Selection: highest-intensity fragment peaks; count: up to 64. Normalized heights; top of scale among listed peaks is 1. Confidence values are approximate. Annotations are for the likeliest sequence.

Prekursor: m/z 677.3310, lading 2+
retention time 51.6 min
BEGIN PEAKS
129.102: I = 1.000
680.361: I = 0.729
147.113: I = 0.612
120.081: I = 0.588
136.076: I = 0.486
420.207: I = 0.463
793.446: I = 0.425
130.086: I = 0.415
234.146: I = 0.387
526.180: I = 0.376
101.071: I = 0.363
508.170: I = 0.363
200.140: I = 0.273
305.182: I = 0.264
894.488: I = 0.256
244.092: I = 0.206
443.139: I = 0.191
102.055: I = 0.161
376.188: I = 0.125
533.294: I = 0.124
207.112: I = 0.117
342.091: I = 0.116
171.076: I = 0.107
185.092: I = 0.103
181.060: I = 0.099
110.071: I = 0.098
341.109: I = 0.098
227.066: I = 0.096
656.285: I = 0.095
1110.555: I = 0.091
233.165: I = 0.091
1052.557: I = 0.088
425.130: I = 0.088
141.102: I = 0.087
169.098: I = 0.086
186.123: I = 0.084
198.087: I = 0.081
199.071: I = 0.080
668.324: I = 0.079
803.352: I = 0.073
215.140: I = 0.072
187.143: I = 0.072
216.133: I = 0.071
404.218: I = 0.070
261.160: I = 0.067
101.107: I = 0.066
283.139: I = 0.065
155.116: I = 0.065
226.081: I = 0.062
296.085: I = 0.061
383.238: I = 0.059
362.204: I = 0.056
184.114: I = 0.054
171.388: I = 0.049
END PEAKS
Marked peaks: a1 (101.071), immonium K (101.107), immonium F (120.081), y1-H2O (129.102), y1-NH3 (130.086), y1 (147.113), internal TL-CO (187.143), internal TL (215.140), y2-H2O (216.133), b2-H2O (226.081), b2-NH3 (227.066), internal LF-CO (233.165), y2 (234.146), b2 (244.092), internal LF (261.160), y3 (305.182), b3-H2O (341.109), b3-NH3 (342.091), internal FID (376.188), y4 (420.207), b4-NH3 (443.139), y5 (533.294), b6-H2O (656.285), precursor-H2O²⁺ (668.324), y6 (680.361), y7 (793.446), b7-H2O (803.352), y8 (894.488), y10 (1110.555)
Sequence: QDDTTLFIDASK
How sure: very high
Modifications: none | Elemental formula: C58H92N14O23 | Share of listed intensity explained: 69% | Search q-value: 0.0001

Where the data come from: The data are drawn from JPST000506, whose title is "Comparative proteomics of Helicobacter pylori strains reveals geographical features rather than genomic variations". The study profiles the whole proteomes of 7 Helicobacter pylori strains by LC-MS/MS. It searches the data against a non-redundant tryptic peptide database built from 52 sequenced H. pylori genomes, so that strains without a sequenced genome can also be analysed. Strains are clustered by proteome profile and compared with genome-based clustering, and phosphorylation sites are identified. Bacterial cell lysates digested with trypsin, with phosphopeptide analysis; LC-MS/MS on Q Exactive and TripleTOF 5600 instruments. Enzyme used for proteolysis: trypsin.